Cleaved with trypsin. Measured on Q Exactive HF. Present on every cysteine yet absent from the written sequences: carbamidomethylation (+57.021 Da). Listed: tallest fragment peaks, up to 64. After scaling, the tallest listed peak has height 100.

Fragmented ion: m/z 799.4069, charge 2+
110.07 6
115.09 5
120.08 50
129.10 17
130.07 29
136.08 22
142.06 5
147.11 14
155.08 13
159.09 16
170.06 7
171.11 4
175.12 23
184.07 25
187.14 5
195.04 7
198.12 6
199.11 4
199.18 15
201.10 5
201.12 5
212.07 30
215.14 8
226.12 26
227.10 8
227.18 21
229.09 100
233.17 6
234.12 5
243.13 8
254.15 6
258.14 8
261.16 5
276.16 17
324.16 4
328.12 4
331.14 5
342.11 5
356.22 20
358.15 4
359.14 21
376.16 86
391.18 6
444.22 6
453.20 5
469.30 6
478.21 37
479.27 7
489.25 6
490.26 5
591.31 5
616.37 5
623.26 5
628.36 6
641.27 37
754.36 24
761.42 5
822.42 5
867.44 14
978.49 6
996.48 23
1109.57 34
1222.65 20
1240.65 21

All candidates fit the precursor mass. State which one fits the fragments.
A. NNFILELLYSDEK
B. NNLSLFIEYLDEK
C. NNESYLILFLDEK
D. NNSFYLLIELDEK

Answer: A
Matched b and y ion counts: 13 for A, 4 for B, 4 for C and 4 for D.

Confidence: confident, 99%
Interpreted peaks:
120.08: F immonium
129.10: y1-H2O+
136.08: Y immonium
147.11: y1+
199.18: internal IL-CO
201.10: a2+
212.07: b2-NH3+
215.14: internal LE-CO
227.18: internal IL
229.09: b2+
233.17: internal FI-CO
243.13: internal LE
258.14: y2-H2O+
261.16: internal FI
276.16: y2+
356.22: internal ILE
358.15: b3-H2O+
359.14: b3-NH3+
376.16: b3+
391.18: y3+
469.30: internal ILEL
478.21: y4+
489.25: b4+
623.26: y5-H2O+
641.27: y5+
754.36: y6+
867.44: y7+
978.49: y8-H2O+
996.48: y8+
1109.57: y9+
1222.65: y10+